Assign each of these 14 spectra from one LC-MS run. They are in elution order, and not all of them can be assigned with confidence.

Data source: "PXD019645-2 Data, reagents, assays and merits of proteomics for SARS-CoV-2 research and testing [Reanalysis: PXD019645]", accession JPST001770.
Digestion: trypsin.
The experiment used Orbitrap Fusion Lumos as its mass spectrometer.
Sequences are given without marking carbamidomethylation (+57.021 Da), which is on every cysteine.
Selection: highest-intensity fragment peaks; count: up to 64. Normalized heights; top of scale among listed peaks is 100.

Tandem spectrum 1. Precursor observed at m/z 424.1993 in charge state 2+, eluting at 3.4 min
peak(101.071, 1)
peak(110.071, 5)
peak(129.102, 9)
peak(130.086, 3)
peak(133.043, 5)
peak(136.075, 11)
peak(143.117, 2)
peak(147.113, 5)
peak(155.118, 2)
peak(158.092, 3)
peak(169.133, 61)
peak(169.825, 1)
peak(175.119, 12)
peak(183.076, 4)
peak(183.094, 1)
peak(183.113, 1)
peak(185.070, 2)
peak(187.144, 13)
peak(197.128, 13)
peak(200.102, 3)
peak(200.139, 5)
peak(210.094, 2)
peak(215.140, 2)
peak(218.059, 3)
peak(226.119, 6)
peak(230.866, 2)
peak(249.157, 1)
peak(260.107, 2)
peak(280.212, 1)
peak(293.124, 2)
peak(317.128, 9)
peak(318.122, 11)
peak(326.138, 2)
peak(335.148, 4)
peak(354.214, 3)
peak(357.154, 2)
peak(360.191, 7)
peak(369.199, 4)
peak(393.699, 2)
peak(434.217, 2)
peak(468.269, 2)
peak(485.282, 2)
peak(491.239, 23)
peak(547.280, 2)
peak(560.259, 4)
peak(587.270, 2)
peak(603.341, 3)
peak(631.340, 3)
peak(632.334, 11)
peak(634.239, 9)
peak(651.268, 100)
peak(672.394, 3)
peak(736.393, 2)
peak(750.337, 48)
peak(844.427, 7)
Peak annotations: [(133.043, "Imm-C(cam)"), (158.092, "y1-17"), (169.133, "a2"), (175.119, "y1"), (197.128, "b2"), (218.059, "internal CG"), (260.107, "internal VC"), (317.128, "internal VCG"), (318.122, "y2-17"), (326.138, "y5(2+)"), (335.148, "y2"), (434.217, "y3"), (491.239, "y4"), (634.239, "y5-17"), (651.268, "y5"), (750.337, "y6")]
Proposed peptide: PVCGVCR [fairly confident]
PTMs: only the fixed ones | Monoisotopic mass: 846.3840 Da | Share of listed intensity explained: 68% | Order not fixed by the main ion series: none

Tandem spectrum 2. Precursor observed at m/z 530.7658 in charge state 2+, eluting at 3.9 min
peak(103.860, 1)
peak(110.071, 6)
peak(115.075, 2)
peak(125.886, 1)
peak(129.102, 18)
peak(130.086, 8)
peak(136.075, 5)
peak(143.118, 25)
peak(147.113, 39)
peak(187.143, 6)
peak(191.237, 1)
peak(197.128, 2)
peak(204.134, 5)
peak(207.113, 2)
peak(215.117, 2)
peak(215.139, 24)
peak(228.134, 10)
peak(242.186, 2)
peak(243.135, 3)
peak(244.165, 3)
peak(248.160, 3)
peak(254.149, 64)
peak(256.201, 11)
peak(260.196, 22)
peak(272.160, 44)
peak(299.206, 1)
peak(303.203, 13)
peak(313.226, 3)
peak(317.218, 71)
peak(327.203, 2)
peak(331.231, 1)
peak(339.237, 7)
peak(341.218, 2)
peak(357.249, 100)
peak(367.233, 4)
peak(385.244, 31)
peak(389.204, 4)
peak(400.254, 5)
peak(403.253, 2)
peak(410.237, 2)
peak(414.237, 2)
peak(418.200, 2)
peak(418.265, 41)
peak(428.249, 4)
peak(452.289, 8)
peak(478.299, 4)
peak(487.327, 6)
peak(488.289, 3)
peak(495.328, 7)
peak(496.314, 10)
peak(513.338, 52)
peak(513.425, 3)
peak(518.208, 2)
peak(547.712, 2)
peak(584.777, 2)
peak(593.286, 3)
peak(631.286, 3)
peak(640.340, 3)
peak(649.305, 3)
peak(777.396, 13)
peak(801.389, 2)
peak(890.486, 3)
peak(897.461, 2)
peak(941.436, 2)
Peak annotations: no assignments
Proposed peptide: unidentified

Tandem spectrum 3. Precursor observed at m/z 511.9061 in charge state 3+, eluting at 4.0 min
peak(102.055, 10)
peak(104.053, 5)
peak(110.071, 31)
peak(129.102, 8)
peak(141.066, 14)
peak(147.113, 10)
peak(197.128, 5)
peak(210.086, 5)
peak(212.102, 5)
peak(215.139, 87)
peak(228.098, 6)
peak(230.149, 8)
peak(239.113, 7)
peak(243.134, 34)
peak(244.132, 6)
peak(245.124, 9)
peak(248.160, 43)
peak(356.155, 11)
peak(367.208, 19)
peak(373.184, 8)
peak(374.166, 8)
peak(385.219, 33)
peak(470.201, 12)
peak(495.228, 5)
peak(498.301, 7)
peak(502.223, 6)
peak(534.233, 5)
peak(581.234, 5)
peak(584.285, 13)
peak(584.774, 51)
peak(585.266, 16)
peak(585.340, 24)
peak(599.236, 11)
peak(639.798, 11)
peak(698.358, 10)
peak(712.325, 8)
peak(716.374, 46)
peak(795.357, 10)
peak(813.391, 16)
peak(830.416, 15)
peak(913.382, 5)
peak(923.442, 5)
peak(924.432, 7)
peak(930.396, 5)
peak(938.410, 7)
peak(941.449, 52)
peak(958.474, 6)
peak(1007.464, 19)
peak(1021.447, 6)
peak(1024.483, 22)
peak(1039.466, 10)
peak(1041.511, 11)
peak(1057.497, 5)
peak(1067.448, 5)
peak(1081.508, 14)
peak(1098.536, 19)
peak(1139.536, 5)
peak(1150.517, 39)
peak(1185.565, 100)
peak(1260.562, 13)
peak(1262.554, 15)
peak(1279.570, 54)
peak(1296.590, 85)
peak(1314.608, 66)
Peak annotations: no assignments
Proposed peptide: unknown

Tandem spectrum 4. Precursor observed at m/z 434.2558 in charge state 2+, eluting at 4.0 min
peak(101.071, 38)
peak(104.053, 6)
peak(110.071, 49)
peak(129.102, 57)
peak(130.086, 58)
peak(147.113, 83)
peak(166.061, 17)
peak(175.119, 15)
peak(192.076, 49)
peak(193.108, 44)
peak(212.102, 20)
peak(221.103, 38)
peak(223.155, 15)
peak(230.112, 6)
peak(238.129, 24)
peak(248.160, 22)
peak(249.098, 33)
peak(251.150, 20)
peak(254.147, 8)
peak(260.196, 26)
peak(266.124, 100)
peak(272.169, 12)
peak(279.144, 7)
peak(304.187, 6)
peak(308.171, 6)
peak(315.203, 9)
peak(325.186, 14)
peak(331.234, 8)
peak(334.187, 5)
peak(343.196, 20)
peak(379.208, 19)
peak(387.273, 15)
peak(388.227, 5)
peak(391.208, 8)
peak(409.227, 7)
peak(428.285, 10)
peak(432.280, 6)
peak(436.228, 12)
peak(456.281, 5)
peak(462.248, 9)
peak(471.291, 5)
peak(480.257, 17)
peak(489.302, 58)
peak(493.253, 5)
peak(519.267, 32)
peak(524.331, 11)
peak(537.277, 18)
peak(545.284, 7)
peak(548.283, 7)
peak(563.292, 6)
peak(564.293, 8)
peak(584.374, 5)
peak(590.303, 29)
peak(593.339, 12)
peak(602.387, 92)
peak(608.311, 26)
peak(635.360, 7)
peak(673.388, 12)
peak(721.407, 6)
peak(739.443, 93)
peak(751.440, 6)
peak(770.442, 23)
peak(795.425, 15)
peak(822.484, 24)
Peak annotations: [(101.071, "Imm-Q"), (110.071, "Imm-H"), (129.102, "y1-18"), (130.086, "y1-17"), (147.113, "y1"), (223.155, "a2"), (251.150, "b2"), (325.186, "internal LQT-18"), (343.196, "internal LQT"), (379.208, "b3"), (456.281, "internal LQTL"), (462.248, "b4-18"), (471.291, "y4-18"), (480.257, "b4"), (489.302, "y4"), (593.339, "b5")]
Proposed peptide: HLQTLQK [tentative]; else QLHTLQK [doubtful]
Another sequence also explains some of the peaks.

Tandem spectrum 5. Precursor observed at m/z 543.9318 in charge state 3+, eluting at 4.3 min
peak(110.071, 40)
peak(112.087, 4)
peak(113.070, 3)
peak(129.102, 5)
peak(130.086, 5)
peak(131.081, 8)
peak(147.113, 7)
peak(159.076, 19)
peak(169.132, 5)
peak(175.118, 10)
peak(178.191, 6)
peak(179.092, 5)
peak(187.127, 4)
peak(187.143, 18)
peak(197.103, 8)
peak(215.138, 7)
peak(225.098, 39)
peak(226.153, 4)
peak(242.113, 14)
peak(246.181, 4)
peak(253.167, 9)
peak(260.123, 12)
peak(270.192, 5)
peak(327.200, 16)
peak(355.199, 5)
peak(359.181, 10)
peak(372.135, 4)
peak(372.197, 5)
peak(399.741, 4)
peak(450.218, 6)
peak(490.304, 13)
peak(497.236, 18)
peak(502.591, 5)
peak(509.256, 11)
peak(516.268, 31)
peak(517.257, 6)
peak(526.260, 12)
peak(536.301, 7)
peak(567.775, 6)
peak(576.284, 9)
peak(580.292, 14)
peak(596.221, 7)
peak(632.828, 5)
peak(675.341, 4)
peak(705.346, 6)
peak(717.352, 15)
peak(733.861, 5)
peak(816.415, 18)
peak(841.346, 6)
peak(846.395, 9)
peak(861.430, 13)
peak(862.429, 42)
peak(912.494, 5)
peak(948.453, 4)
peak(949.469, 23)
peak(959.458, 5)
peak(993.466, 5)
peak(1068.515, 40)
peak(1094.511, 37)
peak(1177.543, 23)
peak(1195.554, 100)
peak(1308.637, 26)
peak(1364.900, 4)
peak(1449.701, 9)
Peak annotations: no assignments
Proposed peptide: no confident match

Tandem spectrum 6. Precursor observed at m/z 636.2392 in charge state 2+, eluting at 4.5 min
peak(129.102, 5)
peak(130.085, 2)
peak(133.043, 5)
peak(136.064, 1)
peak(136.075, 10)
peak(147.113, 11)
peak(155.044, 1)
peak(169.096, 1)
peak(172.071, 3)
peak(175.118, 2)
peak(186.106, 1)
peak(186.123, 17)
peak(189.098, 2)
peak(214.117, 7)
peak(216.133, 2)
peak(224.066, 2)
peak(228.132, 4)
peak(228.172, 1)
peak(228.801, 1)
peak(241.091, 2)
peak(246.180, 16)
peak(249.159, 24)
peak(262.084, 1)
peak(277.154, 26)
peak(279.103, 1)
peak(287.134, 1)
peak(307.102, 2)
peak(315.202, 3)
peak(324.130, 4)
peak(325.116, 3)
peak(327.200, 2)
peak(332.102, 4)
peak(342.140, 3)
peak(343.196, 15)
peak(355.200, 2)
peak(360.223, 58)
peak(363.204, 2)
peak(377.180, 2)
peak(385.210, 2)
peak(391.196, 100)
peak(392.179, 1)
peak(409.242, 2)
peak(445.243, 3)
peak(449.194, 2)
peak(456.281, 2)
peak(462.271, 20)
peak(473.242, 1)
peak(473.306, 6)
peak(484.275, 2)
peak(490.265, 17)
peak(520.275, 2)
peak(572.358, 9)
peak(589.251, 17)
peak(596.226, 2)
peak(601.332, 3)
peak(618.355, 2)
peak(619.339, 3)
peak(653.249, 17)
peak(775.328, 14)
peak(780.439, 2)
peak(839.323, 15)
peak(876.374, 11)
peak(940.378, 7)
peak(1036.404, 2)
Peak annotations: [(133.043, "Imm-C(cam)"), (155.044, "b2-17"), (172.071, "b2"), (175.118, "y1"), (332.102, "b3"), (449.194, "y3"), (589.251, "y5-64"), (596.226, "y4"), (653.249, "y5"), (775.328, "y6-64"), (839.323, "y6"), (876.374, "y7-64"), (940.378, "y7"), (1036.404, "y8-64")]
Proposed peptide: GNCTWGM[Oxidation]NCR [fairly confident]
PTMs: oxidation on M7 | Monoisotopic mass: 1270.4641 Da | Share of listed intensity explained: 20% | Order not fixed by the main ion series: G1-N2, N8-C9

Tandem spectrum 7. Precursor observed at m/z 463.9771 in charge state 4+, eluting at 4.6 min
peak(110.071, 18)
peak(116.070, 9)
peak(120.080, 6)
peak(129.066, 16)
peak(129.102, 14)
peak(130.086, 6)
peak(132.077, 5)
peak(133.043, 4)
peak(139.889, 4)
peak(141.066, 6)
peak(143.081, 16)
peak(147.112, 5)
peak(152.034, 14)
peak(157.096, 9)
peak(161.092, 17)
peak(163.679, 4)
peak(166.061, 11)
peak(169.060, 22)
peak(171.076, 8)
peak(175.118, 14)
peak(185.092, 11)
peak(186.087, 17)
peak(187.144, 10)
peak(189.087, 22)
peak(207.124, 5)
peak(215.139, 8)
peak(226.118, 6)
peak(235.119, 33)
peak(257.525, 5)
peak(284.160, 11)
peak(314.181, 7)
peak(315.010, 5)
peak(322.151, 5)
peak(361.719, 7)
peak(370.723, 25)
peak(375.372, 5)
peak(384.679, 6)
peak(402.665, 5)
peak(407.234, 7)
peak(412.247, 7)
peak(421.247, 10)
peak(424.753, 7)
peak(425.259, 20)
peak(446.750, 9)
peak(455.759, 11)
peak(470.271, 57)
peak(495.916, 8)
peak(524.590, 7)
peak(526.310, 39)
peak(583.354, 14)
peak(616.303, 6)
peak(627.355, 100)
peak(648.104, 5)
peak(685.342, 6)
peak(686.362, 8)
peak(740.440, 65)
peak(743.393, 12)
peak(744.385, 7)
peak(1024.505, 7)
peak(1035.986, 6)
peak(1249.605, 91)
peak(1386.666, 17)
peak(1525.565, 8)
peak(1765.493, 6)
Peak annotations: [(110.071, "Imm-H"), (133.043, "Imm-C(cam)"), (169.060, "b2-17"), (175.118, "y1"), (186.087, "b2"), (322.151, "internal SPH"), (470.271, "y4"), (583.354, "y5"), (616.303, "y11-18(2+)"), (1024.505, "y9"), (1249.605, "y11"), (1386.666, "y12")]
Proposed peptide: GQPSPHPQGSHCLPTPR [confident]
PTMs: only the fixed ones | Monoisotopic mass: 1851.8798 Da | Share of listed intensity explained: 29% | Order not fixed by the main ion series: G1-Q2, P3-P5, P7-Q8, G9-C12, P14-P16
Looks chimeric with: STLTTHLR, charge 2, m/z 464.76; its peaks: b2 189.087, y3 425.259, y4 526.310, y5 627.355, y6 740.440

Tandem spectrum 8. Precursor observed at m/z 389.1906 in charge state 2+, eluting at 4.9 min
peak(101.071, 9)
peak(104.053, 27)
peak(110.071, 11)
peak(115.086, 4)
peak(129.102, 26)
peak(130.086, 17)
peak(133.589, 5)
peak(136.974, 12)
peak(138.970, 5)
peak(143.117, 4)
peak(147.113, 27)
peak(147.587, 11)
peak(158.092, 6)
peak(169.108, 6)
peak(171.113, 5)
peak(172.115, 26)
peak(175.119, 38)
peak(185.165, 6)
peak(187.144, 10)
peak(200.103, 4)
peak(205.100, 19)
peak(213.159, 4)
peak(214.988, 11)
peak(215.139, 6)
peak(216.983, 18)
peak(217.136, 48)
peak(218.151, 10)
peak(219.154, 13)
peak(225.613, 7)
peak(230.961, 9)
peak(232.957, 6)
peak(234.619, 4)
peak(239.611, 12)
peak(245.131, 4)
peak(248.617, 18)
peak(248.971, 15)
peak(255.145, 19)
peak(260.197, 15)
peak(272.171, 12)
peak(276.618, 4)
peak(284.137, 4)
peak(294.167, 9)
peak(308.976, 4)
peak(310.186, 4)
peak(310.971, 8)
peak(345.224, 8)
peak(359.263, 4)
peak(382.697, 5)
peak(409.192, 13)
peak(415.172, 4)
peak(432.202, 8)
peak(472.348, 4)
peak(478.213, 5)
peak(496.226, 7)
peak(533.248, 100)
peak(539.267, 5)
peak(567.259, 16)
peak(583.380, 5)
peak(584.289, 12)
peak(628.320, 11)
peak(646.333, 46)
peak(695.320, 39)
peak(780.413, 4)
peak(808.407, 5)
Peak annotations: no assignments
Proposed peptide: not identified
Some peaks fit a peptide that may have been co-isolated: RHDSAQLVLK, charge 3, m/z 389.56; its peaks: y1 147.113, y2 260.197, b2 294.167, y3 359.263, b3 409.192, y4 472.348, b4 496.226, b5 567.259, b6 695.320, b7 808.407

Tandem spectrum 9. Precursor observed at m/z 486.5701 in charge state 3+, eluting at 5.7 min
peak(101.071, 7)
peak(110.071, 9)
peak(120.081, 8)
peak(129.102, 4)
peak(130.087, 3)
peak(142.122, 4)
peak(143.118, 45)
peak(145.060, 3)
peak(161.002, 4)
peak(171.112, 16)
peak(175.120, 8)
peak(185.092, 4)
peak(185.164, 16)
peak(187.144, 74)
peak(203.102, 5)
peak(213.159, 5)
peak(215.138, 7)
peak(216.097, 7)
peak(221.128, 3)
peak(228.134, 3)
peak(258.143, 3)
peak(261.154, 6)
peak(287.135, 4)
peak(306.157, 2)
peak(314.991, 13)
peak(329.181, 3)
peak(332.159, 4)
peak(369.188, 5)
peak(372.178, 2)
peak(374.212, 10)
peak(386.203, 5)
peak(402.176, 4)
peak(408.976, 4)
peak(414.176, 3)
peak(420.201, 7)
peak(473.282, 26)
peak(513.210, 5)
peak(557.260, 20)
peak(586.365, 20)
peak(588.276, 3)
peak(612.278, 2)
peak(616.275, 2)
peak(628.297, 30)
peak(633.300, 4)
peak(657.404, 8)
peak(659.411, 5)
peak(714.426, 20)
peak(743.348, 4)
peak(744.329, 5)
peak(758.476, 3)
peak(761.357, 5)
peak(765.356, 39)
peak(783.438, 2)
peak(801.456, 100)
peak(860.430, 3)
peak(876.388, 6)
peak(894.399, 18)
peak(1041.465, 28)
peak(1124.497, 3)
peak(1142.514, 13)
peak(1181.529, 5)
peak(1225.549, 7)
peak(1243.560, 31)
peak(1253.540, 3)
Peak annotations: no assignments
Proposed peptide: no peptide assigned
Some peaks fit a peptide that may have been co-isolated: AVSGAIVAQR, charge 2, m/z 486.28; its peaks: b2 171.112, y1 175.120, b3 258.143, y3 374.212, b5 386.203, y4 473.282, y5 586.365, y6 657.404, y7 714.426, y8 801.456

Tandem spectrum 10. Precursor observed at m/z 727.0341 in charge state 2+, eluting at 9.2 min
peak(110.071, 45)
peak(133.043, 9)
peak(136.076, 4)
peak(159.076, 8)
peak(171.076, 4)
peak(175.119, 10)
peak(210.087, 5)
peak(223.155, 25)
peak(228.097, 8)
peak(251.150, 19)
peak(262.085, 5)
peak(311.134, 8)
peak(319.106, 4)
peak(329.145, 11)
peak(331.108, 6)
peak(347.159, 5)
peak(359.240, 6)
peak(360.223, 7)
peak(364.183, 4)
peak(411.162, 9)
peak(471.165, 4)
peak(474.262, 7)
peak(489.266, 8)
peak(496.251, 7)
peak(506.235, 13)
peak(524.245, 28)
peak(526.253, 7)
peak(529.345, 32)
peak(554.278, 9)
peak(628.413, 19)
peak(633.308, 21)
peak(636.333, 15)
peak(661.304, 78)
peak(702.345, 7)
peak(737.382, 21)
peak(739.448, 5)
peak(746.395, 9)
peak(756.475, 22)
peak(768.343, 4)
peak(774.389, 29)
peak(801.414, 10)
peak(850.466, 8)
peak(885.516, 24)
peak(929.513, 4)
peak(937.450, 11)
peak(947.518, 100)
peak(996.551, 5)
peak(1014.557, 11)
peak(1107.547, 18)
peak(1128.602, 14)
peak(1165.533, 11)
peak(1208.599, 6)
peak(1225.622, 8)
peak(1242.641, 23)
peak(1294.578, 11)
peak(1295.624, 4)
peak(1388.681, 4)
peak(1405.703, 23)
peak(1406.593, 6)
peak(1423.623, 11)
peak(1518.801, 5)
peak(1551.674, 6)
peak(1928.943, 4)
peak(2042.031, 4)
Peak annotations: no assignments
Proposed peptide: none found

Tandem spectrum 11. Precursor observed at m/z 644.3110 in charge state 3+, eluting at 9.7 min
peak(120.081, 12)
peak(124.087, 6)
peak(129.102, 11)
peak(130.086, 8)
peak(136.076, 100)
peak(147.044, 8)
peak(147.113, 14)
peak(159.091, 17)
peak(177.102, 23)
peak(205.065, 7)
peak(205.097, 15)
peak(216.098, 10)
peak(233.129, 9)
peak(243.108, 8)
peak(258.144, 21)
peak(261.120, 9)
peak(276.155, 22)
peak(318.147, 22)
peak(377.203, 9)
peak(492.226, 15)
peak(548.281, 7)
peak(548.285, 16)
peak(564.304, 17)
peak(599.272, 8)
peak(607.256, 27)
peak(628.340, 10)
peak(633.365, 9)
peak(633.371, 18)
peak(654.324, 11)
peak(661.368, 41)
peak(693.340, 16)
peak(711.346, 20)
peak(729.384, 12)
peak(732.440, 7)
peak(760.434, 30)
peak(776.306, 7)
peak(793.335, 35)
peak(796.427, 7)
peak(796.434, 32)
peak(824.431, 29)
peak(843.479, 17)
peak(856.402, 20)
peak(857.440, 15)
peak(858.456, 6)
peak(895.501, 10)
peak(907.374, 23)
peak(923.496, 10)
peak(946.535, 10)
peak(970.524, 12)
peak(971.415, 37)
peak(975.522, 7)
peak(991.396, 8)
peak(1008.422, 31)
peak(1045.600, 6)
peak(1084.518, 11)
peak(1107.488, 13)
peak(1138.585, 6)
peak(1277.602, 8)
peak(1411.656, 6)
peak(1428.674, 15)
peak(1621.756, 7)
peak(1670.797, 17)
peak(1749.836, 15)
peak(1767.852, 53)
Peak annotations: no assignments
Proposed peptide: no reliable match

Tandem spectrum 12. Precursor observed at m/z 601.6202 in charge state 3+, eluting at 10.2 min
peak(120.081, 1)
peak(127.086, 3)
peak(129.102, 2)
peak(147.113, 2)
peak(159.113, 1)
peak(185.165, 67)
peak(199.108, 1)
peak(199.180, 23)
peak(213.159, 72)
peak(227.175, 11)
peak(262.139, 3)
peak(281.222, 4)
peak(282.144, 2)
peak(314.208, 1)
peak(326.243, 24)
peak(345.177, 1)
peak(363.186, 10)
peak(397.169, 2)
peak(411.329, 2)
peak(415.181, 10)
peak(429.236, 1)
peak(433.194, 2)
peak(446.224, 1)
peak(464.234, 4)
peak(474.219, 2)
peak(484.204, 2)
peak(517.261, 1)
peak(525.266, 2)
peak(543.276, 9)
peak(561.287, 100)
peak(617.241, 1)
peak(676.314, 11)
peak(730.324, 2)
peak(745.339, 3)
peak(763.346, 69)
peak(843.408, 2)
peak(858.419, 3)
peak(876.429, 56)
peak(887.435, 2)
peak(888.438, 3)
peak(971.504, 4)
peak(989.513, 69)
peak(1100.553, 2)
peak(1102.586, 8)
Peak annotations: no assignments
Proposed peptide: not identified

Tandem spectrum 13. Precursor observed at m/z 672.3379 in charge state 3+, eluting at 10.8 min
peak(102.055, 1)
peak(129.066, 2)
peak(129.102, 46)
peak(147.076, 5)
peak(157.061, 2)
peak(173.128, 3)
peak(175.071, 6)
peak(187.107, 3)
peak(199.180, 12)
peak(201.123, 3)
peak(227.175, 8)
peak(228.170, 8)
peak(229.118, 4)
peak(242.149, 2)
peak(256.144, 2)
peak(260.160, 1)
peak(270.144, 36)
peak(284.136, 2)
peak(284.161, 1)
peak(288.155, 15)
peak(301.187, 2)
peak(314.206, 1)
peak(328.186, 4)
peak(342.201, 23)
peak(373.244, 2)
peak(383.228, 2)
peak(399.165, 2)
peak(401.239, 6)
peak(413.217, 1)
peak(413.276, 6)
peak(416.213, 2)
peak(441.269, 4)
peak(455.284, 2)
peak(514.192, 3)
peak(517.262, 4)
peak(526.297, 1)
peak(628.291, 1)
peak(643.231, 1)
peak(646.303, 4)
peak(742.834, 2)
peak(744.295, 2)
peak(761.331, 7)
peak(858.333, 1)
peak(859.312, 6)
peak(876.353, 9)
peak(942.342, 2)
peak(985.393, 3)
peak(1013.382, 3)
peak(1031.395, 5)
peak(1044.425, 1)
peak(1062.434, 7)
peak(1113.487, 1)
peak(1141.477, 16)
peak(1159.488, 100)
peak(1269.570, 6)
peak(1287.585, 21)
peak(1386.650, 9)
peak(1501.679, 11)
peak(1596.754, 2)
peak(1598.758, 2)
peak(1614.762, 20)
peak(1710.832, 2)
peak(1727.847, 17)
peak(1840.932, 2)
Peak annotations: no assignments
Proposed peptide: no confident match

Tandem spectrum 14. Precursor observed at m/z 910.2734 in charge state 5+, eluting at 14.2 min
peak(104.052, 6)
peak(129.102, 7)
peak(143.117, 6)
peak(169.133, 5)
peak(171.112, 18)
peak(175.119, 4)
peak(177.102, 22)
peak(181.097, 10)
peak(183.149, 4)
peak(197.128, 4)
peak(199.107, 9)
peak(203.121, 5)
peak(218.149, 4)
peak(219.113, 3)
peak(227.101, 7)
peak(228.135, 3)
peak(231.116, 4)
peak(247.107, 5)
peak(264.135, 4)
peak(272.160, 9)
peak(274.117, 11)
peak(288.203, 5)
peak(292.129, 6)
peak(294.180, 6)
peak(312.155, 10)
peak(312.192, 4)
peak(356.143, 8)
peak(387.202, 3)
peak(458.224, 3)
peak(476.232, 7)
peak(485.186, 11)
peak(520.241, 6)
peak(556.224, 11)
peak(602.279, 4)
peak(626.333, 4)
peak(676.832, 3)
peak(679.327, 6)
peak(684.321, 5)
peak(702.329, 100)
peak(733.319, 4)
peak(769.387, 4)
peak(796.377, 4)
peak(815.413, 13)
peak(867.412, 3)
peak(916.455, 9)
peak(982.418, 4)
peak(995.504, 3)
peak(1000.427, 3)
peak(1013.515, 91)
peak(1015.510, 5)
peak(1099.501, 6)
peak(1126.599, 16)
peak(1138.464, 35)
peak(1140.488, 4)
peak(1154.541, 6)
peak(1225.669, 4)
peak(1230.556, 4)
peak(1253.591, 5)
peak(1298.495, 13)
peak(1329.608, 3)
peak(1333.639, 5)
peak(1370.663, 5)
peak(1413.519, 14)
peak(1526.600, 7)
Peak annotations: no assignments
Proposed peptide: unidentified